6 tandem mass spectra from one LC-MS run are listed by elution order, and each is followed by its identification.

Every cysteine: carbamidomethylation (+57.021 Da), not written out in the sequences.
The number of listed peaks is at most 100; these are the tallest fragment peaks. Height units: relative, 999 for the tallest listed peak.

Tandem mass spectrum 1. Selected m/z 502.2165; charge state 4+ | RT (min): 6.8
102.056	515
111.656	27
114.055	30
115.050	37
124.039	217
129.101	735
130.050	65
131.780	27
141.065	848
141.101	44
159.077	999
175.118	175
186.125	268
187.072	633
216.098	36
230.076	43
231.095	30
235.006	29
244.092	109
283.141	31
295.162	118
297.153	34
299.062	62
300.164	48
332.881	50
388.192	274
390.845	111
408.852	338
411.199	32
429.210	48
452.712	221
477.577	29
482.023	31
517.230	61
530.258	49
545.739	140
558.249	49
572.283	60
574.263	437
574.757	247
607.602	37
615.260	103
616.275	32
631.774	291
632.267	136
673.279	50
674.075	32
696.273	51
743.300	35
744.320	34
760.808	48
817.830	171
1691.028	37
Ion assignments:
175.118	y1 +R
295.162	y5^2
388.192	y7^2 +GE
452.712	y8^2 +E
517.230	y9^2 +E
545.739	y10^2 +G
574.263	y11^2 +G
631.774	y12^2 +D
760.808	y14^2 +EE
817.830	y15^2 +N
187.072	b2 +GE
244.092	b3 +G
615.260	b6 +KNE
744.320	b7 +E
572.283	y5-NH3
159.077	a2
216.098	a3
115.050	internal-GG
186.125	internal-GK
230.076	internal-DGG
300.164	internal-GKN
102.056	immonium E
Peptide candidates: {"GEGKNEEDGGEEGESGNRR": 0.99}
Modified residues: none
Precursor error: -0.0 ppm
Matched intensity: 57%
Cleavages seen: 13 of 18
Stretches of unproven order: G1-E2, G13-E14, S15-R18

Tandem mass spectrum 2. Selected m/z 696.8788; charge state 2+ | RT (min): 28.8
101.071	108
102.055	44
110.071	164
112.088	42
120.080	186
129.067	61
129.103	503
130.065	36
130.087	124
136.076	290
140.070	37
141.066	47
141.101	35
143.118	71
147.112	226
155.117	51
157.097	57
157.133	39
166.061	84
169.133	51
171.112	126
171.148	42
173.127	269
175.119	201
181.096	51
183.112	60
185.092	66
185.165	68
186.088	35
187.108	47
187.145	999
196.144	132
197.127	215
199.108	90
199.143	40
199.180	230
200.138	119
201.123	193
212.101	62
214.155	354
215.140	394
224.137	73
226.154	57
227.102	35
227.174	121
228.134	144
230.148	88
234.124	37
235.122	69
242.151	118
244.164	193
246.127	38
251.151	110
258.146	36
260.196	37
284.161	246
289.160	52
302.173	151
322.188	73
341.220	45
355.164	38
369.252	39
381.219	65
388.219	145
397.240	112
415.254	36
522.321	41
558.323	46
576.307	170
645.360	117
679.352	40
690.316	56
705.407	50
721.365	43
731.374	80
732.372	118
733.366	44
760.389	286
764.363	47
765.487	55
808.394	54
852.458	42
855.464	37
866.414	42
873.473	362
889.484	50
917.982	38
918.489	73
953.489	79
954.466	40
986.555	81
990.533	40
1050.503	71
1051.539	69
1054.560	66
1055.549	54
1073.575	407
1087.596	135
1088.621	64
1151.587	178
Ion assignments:
147.112	y1 +K
260.196	y2 +L
705.407	y7
852.458	y8 +M[Oxidation]
953.489	y9 +T
1054.560	y10 +T
1151.587	y11 +P
576.307	y11^2
242.151	b2 +QL
129.103	y1-H2O
130.087	y1-NH3
1087.596	y11-CH4SO
224.137	b2-H2O
101.071	a1
214.155	a2
Peptide candidates: {"QLPTTM[Oxidation]SSLASLK": 0.90}
Modified residues: oxidation on M6
Precursor error: +7.2 ppm
Matched intensity: 20%
Cleavages seen: 7 of 12
Stretches of unproven order: Q1-L2, S7-S11

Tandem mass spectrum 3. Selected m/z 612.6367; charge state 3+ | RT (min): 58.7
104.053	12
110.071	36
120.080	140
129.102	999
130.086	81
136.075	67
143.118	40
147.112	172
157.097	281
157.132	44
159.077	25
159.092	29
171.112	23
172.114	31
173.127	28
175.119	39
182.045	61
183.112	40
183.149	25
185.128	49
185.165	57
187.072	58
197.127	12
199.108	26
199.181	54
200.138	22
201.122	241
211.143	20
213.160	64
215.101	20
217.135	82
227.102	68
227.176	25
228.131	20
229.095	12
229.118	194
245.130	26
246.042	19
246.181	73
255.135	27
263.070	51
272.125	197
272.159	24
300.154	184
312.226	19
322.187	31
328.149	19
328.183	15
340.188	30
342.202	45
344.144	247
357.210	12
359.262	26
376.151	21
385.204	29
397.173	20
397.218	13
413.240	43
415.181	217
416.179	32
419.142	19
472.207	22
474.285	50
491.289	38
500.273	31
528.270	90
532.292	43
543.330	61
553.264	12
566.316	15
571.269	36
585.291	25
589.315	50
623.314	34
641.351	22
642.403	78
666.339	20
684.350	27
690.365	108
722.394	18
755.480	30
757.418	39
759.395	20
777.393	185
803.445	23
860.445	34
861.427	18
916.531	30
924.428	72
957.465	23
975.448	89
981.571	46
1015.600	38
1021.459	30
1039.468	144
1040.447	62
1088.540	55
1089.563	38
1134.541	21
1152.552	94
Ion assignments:
147.112	y1 +K
246.181	y2 +V
359.262	y3 +L
474.285	y4 +D
589.315	y5 +D
690.365	y6 +T
777.393	y7 +S
924.428	y8 +M[Oxidation]
1039.468	y9 +D
1152.552	y10 +L
157.097	b2 +GV
272.125	b3 +D
385.204	b4 +L
571.269	b6 +DA
684.350	b7 +L
130.086	y1-NH3
759.395	y7-H2O
1021.459	y9-H2O
1088.540	y10-CH4SO
1134.541	y10-H2O
553.264	b6-H2O
666.339	b7-H2O
129.102	a2
357.210	a4
157.132	internal-AL-CO
185.128	internal-AL
185.165	internal-LV-CO
201.122	internal-DL-CO
213.160	internal-LV
215.101	internal-VD
229.118	internal-DL
263.070	internal-DM[Oxidation]
300.154	internal-LDA
328.183	internal-VDL
342.202	internal-LLD
344.144	internal-DLD
376.151	internal-LDM[Oxidation]
413.240	internal-LDAL
415.181	internal-DLDA
104.053	immonium M
Peptide candidates: {"GVDLDALLDM[Oxidation]STDDLVK": 0.99}
Modified residues: oxidation on M10
Precursor error: +0.7 ppm
Matched intensity: 66%
Cleavages seen: 14 of 16
Stretches of unproven order: G1-V2, D5-A6

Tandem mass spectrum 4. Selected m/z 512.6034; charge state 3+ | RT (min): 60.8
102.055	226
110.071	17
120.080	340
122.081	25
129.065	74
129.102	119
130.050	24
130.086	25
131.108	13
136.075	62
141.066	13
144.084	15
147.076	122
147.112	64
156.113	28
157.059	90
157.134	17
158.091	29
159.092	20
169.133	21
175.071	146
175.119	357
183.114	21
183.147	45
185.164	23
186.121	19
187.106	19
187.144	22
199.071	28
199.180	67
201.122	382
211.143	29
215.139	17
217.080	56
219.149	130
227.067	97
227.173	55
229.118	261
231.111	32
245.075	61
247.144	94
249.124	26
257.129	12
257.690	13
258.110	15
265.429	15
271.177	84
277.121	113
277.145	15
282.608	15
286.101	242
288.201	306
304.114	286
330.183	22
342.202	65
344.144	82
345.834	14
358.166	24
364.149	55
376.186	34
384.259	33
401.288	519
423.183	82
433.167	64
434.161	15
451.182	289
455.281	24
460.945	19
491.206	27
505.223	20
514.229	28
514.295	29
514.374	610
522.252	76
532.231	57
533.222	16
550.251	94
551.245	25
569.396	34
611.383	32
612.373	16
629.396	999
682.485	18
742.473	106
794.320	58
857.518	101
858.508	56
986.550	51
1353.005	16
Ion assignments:
175.119	y1 +R
288.201	y2 +I
401.288	y3 +L
514.374	y4 +L
257.690	y4^2
629.396	y5 +D
742.473	y6 +I
857.518	y7 +D
986.550	y8 +E
175.071	b2 +SS
304.114	b3 +E
451.182	b4 +F
550.251	b5 +V
794.320	b7 +ED
158.091	y1-NH3
271.177	y2-NH3
384.259	y3-NH3
611.383	y5-H2O
612.373	y5-NH3
157.059	b2-H2O
286.101	b3-H2O
433.167	b4-H2O
147.076	a2
522.252	a5
199.071	internal-SE-H2O
201.122	internal-VE-CO
217.080	internal-SE
219.149	internal-FV-CO
227.067	internal-ED-H2O
229.118	internal-VE
245.075	internal-ED
247.144	internal-FV
249.124	internal-EF-CO
277.121	internal-EF
342.202	internal-IDL
344.144	internal-VED
364.149	internal-SEF
376.186	internal-EFV
102.055	immonium E
120.080	immonium F
Peptide candidates: {"SSEFVEDIDLLIR": 0.99}
Modified residues: none
Precursor error: +0.3 ppm
Matched intensity: 82%
Cleavages seen: 11 of 12
Stretches of unproven order: none

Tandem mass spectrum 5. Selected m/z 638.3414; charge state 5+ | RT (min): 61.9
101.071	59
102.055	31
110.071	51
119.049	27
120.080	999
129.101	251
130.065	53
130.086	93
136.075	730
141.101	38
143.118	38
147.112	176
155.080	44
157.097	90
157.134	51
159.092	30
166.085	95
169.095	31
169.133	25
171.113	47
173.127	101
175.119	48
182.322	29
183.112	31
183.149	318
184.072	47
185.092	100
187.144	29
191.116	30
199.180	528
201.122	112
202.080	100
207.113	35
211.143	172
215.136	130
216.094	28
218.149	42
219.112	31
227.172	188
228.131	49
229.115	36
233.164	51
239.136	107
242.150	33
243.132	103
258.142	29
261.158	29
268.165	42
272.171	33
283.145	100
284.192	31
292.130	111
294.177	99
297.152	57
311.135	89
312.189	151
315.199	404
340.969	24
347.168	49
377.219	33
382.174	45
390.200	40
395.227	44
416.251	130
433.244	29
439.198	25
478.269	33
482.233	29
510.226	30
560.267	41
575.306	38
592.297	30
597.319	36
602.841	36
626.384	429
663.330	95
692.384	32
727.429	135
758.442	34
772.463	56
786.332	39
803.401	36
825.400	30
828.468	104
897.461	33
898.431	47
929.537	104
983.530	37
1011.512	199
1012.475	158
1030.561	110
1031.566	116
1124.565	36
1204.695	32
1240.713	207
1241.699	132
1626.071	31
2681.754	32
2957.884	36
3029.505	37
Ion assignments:
147.112	y1 +K
218.149	y2 +A
315.199	y3 +P
416.251	y4 +T
626.384	y6 +PL
727.429	y7 +T
828.468	y8 +T
929.537	y9 +T
1030.561	y10 +T
1240.713	y12 +PL
227.172	b2 +II
284.192	b3 +G
897.461	b10
1011.512	b11 +N
1124.565	b12 +L
663.330	b14^2 +NS
129.101	y1-H2O
130.086	y1-NH3
201.122	y2-NH3
199.180	a2
141.101	internal-AP-CO
143.118	internal-IG-CO
169.095	internal-AP
171.113	internal-IG
183.149	internal-PL-CO
184.072	internal-NS-H2O
187.144	internal-LT-CO
191.116	internal-FA-CO
202.080	internal-NS
211.143	internal-PL
215.136	internal-LT
216.094	internal-GSA
219.112	internal-FA
228.131	internal-NL
242.150	internal-LGA
258.142	internal-SLG
283.145	internal-YF-CO
292.130	internal-GAY
294.177	internal-PLT-H2O
311.135	internal-YF
312.189	internal-PLT
382.174	internal-AYF
439.198	internal-GAYF
110.071	immonium H
120.080	immonium F
136.075	immonium Y
1031.566	y10 iso1
Peptide candidates: {"IIGFHGSAGGNLNSLGAYFAPLTTTTPLTPAK": 0.99}
Modified residues: none
Precursor error: -0.2 ppm
Matched intensity: 73%
Cleavages seen: 16 of 31
Stretches of unproven order: F4-G10, N13-S14, L15-A20, P21-L22, P27-L28

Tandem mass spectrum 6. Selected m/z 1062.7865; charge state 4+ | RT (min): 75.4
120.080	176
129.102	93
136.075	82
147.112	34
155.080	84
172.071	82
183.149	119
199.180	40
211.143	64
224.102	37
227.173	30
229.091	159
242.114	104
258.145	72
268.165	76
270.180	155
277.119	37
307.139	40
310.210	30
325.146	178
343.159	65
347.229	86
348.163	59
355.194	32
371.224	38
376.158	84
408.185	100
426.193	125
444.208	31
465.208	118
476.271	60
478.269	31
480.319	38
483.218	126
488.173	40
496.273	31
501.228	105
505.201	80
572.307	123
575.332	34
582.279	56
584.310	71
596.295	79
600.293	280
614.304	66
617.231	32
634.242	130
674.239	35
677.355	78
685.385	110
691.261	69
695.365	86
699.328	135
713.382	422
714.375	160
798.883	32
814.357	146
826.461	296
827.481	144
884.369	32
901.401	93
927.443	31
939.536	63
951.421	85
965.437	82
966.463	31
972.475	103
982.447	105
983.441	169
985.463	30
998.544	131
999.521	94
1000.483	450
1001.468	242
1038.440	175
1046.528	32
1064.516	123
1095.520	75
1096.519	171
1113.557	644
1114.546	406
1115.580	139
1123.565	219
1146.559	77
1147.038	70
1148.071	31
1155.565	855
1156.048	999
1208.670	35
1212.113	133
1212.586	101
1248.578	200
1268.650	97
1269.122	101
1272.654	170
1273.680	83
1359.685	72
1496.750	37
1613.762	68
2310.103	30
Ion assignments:
147.112	y1 +K
347.229	y3 +SL
476.271	y4 +E
575.332	y5 +V
1272.654	y11
1359.685	y12 +S
1496.750	y13 +H
2310.103	y20
1155.565	y20^2
1212.113	y21^2 +I
1268.650	y22^2 +L
172.071	b2 +NG
229.091	b3 +G
376.158	b4 +F
505.201	b5 +E
634.242	b6 +E
691.261	b7 +G
901.401	b9 +PL
1000.483	b10 +V
1113.557	b11 +L
1613.762	b17
129.102	y1-H2O
1146.559	y20-H2O^2
1147.038	y20-NH3^2
488.173	b5-NH3
617.231	b6-NH3
674.239	b7-NH3
884.369	b9-NH3
982.447	b10-H2O
983.441	b10-NH3
1095.520	b11-H2O
1096.519	b11-NH3
348.163	a4
972.475	a10
224.102	internal-PGS-H2O
242.114	internal-PGS
258.145	internal-TGV
268.165	internal-GPL
270.180	internal-GVL
310.210	internal-PLV
343.159	internal-PGST
355.194	internal-LPGS
371.224	internal-TGVL
444.208	internal-PGSTT
501.228	internal-PGSTTG
699.328	internal-PPFIED
120.080	immonium F
Peptide candidates: {"NGGFEEGPLVLPGSTTGVLIPPFIEDDHSPLPGWM[Oxidation]VESLK": 0.99}
Modified residues: oxidation on M35
Precursor error: +0.8 ppm
Matched intensity: 45%
Cleavages seen: 20 of 39
Stretches of unproven order: N1-G2, P8-L9, P12-G17, P21-D27, P30-M35, S38-L39

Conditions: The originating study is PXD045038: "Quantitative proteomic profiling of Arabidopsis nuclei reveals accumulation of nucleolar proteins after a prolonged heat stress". Taxonomy: Arabidopsis thaliana. Experimental condition: strain: Col-0; material: seedling nuclei; time: 15-day-old seedlings; medium: MS medium with 1% sucrose; extract: nuclear protein extract. The enzyme used for digestion was trypsin. Instrument | Q Exactive Plus.